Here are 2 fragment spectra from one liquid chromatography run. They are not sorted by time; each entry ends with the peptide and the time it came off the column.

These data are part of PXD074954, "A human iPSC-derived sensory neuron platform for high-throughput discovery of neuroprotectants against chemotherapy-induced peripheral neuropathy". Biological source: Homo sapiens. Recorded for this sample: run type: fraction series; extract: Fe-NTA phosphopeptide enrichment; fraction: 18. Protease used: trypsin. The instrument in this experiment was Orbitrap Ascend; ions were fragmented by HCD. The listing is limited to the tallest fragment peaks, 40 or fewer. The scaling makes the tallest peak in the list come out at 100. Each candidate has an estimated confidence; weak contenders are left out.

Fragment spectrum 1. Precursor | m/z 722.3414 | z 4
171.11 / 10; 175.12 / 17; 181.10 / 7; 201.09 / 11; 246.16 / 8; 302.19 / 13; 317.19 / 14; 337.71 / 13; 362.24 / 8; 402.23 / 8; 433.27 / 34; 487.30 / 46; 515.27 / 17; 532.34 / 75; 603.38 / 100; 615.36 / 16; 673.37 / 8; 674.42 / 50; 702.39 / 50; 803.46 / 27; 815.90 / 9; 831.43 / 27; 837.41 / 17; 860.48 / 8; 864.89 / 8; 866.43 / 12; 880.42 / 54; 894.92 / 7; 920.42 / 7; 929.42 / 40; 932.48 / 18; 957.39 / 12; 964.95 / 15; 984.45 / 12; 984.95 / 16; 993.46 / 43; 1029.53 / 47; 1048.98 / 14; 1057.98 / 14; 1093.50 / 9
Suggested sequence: [TMTpro]-GAVAAEGAS[Phospho]DTEREEPTESQGLAAR
Estimated probability: 99%
Explained peaks: internal-AV = 171.11, y1 = 175.12, internal-AE = 201.09, y2 = 246.16, y3 = 317.19, b1 = 362.24, b2 = 433.27, y5 = 487.30, y10^2 = 515.27, b3 = 532.34, b4 = 603.38, y6 = 615.36, b5 = 674.42, y7 = 702.39, b6 = 803.46, b14-H3PO4^2 = 815.90, y8 = 831.43, y15^2 = 837.41, b7 = 860.48, b14^2 = 864.89, b15-H3PO4^2 = 880.42, y16^2 = 894.92, b15^2 = 929.42, y9 = 932.48, y18-H3PO4^2 = 964.95, y19-H3PO4^2 = 993.46, y10 = 1029.53, y20-H3PO4^2 = 1057.98, y21-H3PO4^2 = 1093.50
Elution time: 43.5 minutes

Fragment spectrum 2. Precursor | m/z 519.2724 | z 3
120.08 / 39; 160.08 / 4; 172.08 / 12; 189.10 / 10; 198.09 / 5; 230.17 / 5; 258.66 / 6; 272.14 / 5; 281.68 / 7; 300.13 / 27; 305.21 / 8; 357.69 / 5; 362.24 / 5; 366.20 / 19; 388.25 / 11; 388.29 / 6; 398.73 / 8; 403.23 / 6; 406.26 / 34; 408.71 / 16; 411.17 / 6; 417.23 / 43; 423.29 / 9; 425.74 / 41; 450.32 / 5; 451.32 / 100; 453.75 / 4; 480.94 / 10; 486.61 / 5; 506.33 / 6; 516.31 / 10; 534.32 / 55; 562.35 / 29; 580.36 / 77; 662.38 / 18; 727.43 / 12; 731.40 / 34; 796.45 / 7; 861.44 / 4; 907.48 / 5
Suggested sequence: [TMTpro]-TQQS[Phospho]FEK[TMTpro]
Estimated probability: 99%
Explained peaks: immonium F = 120.08, y2-H2O^2 = 281.68, tag ion = 305.21, y4-H3PO4^2 = 398.73, b1 = 406.26, y1 = 451.32, precursor-H3PO4^3 = 486.61, a2 = 506.33, b2-H2O = 516.31, b2 = 534.32, y2-H2O = 562.35, y2 = 580.36, b3 = 662.38, y3 = 727.43, b4-H3PO4 = 731.40, y4-H3PO4 = 796.45
Elution time: 39.0 minutes